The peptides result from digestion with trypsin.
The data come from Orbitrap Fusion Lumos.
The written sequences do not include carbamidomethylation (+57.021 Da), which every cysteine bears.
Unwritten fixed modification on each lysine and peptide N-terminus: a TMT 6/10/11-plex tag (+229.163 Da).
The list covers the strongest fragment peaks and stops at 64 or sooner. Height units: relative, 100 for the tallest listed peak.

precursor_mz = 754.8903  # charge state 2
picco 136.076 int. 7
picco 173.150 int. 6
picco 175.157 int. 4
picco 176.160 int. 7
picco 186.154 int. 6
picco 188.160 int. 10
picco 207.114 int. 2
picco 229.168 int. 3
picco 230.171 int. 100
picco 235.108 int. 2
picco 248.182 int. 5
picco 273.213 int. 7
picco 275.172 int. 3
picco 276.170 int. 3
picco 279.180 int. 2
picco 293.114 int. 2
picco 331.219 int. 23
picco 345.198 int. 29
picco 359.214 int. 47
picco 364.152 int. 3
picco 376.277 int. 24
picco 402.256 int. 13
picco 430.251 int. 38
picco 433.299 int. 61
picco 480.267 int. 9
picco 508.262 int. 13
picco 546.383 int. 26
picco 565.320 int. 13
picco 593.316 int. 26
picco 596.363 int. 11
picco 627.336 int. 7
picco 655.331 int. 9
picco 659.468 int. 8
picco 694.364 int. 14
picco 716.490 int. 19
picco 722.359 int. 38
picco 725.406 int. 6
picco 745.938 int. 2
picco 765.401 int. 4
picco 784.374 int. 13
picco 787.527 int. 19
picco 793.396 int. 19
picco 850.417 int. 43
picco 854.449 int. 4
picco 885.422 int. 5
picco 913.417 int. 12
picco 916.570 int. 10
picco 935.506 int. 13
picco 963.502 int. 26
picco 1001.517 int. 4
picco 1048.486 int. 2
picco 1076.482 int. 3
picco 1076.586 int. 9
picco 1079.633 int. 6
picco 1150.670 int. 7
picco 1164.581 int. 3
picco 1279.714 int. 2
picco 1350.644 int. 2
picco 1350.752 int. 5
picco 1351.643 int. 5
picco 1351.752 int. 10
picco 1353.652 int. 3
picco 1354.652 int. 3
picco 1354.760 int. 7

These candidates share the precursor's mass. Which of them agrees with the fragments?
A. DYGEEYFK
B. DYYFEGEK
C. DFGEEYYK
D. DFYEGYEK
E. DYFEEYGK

Pick E, DYFEEYGK. Counting the matched b and y ions gives 5 for A, 5 for B, 3 for C, 7 for D and 13 for E.

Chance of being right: 0.99
Identified fragments: Y immonium 136.08; whole tag 230.17; b1 345.20; y1 376.28; y2 433.30; a2 480.27; b2 508.26; y3 596.36; a3 627.34; b3 655.33; y4 725.41; b4 784.37; y5 854.45; a5 885.42; b5 913.42; y6 1001.52; a6 1048.49; b6 1076.48; y7 1164.58
Probably mixed in: EAYEAGLIGK [z=2] - b2 430.25; y3 546.38; b3 593.32; y4 659.47; y5 716.49; b4 722.36; y6 787.53; b5 793.40; b6 850.42; y7 916.57; b7 963.50; b8 1076.59; y8 1079.63; y9 1150.67